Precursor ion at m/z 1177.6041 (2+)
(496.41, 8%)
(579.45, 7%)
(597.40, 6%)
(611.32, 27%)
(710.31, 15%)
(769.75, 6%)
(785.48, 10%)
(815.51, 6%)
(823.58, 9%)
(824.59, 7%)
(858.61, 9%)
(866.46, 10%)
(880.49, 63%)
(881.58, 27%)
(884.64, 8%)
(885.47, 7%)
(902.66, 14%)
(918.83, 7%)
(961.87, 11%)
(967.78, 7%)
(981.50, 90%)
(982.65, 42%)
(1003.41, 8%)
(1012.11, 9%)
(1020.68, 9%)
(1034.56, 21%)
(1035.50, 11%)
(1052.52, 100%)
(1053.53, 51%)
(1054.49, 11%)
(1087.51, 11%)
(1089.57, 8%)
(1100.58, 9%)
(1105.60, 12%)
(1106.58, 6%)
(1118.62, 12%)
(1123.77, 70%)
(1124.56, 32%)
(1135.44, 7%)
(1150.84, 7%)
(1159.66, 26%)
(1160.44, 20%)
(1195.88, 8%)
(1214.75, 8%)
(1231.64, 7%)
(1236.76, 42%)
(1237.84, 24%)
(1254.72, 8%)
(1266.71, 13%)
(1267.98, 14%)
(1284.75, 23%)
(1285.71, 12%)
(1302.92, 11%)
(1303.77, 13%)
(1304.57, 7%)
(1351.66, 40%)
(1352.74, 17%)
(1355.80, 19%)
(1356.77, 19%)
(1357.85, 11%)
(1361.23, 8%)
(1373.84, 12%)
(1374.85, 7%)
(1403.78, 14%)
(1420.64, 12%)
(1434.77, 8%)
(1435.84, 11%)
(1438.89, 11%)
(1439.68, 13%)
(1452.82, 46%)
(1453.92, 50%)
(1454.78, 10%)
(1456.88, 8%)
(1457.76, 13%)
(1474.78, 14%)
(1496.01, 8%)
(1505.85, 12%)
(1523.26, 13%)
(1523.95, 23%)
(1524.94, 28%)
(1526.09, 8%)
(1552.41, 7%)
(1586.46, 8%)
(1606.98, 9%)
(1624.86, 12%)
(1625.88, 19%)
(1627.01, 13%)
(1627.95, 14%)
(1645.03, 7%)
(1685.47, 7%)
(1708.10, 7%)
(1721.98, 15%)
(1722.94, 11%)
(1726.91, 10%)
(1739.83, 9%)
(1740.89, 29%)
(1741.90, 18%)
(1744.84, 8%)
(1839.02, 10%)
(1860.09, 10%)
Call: VTITTVDTATDLAATGLVDGEYK, probability 0.99
Formula: C102H168N24O39
Intensity explained: 61%
Bonds covered: 15 of 22
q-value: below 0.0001
Neutral mass: 2353.194 Da
Labelled peaks:
496.41: y4
597.40: b6-H2O
611.32: y5
710.31: y6
823.58: y7
880.49: y8
881.58: y8 isotope
884.64: b9-H2O
902.66: b9
981.50: y9
982.65: y9 isotope
1003.41: b10
1034.56: y10-H2O
1035.50: y10-H2O isotope
1052.52: y10
1053.53: y10 isotope
1100.58: b11-H2O
1105.60: y11-H2O
1118.62: b11
1123.77: y11
1231.64: b12
1236.76: y12
1237.84: y12 isotope
1284.75: b13-H2O
1285.71: b13-H2O isotope
1302.92: b13
1351.66: y13
1352.74: y13 isotope
1355.80: b14-H2O
1356.77: b14-H2O isotope
1373.84: b14
1374.85: b14 isotope
1434.77: y14-H2O
1452.82: y14
1453.92: y14 isotope
1456.88: b15-H2O
1474.78: b15
1505.85: y15-H2O
1523.95: y15
1624.86: y16
1645.03: b17
1739.83: y17
1839.02: y18

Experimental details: Species in the dataset: Bathymodiolus thermophilus and Bathymodiolus azoricus. Recorded for this sample: material: gill tissue. Digested with trypsin. Fragments were measured at unit resolution, so match them within 0.5 m/z.